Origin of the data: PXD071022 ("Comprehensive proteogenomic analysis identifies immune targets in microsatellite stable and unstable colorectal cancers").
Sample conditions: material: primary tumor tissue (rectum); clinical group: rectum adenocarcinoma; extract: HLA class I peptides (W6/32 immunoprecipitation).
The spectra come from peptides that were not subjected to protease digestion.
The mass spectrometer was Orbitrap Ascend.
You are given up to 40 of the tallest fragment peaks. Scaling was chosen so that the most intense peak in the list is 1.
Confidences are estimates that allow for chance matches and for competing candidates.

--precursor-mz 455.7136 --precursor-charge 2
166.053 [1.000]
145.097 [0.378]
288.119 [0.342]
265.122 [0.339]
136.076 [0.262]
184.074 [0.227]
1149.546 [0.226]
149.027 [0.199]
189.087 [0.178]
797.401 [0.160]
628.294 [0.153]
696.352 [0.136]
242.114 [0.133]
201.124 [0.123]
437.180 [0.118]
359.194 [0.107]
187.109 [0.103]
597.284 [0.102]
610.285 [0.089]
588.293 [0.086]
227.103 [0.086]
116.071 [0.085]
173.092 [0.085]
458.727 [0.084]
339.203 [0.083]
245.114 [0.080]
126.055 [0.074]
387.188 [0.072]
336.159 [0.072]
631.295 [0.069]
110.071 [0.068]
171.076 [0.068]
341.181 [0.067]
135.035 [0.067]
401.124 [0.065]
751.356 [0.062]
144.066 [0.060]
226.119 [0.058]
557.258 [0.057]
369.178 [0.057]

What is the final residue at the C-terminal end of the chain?
Methionine, i.e. M.

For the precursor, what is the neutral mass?
909.413 Da. Working: subtract the proton mass 1.00728 from the m/z, then multiply by 2.

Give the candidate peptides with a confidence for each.
1) TADVTSAVM[Oxidation] (99%)

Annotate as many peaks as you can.
145.097 a2; 166.053 y1; 171.076 internal-TS-H2O; 173.092 b2; 189.087 internal-TS; 201.124 y2-CH4SO; 265.122 y2; 288.119 b3; 336.159 y3; 359.194 a4; 369.178 b4-H2O; 387.188 b4; 557.258 b6-H2O; 628.294 b7-H2O